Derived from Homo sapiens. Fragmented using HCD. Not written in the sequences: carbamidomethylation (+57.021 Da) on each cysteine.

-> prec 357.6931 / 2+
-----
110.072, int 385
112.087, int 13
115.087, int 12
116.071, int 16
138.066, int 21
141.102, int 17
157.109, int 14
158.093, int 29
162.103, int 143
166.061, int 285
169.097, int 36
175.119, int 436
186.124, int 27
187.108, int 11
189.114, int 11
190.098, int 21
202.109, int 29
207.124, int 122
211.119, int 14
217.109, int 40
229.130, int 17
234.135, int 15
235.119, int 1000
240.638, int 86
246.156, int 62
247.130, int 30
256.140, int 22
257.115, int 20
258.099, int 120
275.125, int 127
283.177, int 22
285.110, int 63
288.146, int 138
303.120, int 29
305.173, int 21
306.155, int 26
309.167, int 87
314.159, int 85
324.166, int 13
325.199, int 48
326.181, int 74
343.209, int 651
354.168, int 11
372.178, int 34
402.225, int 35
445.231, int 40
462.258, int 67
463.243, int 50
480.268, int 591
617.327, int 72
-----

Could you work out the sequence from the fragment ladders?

The 2+ precursor at m/z 357.6931 corresponds to a neutral mass of 713.372 Da.

Reading from the C-terminal end, the y series starts at water plus a proton (19.018):
y1 175.119: +156.101 = R
y2 246.156: +71.037 = A
y3 343.209: +97.053 = P
y4 480.268: +137.059 = H
y5 617.327: +137.059 = H
From the last y ion up to MH+: 97.05 = P

b ladder (N-terminus first), start = proton (1.007):
b2 235.119: +234.112 = a gap consistent with A + Y, or F + S, or H + P
b3 372.178: +137.059 = H
The last b ion falls 324.19 short of MH+ minus water, which corresponds to unidentified residues

So the match is PHHPAR, and its mass works out to 713.372 Da.

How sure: 0.99
Interpreted peaks:
immonium H 110.072
immonium R-NH3 112.087
int. PA-CO 141.102
y1-H2O 157.109
y1-NH3 158.093
int. PA 169.097
y1 175.119
a2 207.124
b2-H2O 217.109
y2-NH3 229.130
b2 235.119
y4^2 240.638
y2 246.156
int. HH-CO 247.130
int. HH 275.125
int. HPA 306.155
y5^2 309.167
y3-H2O 325.199
y3-NH3 326.181
y3 343.209
b3-H2O 354.168
b3 372.178
y4-H2O 462.258
y4-NH3 463.243
y4 480.268
y5 617.327